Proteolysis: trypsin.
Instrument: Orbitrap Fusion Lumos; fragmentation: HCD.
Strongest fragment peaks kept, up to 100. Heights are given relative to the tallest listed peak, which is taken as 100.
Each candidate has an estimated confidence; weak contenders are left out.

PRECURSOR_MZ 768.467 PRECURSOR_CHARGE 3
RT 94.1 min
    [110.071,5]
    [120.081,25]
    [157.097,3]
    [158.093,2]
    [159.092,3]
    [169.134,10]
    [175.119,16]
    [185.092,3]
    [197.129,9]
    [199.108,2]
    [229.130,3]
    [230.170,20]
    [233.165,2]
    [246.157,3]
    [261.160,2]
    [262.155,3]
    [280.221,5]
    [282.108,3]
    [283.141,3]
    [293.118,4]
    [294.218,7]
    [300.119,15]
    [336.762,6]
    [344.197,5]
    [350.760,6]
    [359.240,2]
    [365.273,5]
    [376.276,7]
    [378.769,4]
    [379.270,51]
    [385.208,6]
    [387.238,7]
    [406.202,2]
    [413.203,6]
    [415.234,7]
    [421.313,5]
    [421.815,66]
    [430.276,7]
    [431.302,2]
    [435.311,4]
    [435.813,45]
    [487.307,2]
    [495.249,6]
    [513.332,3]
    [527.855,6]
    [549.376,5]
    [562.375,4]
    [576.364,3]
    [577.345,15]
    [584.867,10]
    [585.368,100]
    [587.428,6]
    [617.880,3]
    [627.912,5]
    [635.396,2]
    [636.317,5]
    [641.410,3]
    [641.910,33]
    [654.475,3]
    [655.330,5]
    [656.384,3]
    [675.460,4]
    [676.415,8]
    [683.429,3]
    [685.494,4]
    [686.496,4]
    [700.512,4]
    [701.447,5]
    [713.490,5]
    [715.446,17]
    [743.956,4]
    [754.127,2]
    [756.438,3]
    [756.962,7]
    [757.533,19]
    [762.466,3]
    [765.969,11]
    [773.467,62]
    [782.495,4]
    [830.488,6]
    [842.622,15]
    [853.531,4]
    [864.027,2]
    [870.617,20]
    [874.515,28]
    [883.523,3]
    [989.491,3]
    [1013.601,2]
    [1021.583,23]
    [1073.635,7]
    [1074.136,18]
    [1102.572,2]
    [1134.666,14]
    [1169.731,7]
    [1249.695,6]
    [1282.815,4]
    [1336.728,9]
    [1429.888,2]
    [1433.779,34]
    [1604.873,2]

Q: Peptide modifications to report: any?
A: Yes (a TMT 6/10/11-plex tag on the N-terminus and a TMT 6/10/11-plex tag on K1).

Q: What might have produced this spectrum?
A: [+229.1629]-K[+229.1629]LGIPSDLFTPVFAIAR - high

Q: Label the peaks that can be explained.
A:
175.119 → y1+
246.157 → y2+
359.240 → y3+
430.276 → y4+
577.345 → y5+
676.415 → y6+
773.467 → y7+
387.238 → y7++
874.515 → y8+
1021.583 → y9+
1134.666 → y10+
1249.695 → y11+
1336.728 → y12+
1433.779 → y13+
587.428 → b1+
294.218 → b1++
700.512 → b2+
350.760 → b2++
757.533 → b3+
379.270 → b3++
870.617 → b4+
435.813 → b4++
527.855 → b6++
1169.731 → b7+
585.368 → b7++
1282.815 → b8+
641.910 → b8++
1429.888 → b9+
715.446 → b9++
765.969 → b10++
864.027 → b12++
158.093 → y1-NH3+
229.130 → y2-NH3+
756.438 → y7-NH3+
576.364 → b7-H2O++
756.962 → b10-H2O++
842.622 → a4+
762.466 → parent-H2O+++
157.097 → internal-PS-CO
169.134 → internal-PV-CO
185.092 → internal-PS
197.129 → internal-PV
199.108 → internal-TP
233.165 → internal-LF-CO
261.160 → internal-LF
282.108 → internal-PSD-H2O
300.119 → internal-PSD
344.197 → internal-PVF
413.203 → internal-IPSD
415.234 → internal-PVFA
120.081 → immonium F
230.170 → cleaved tag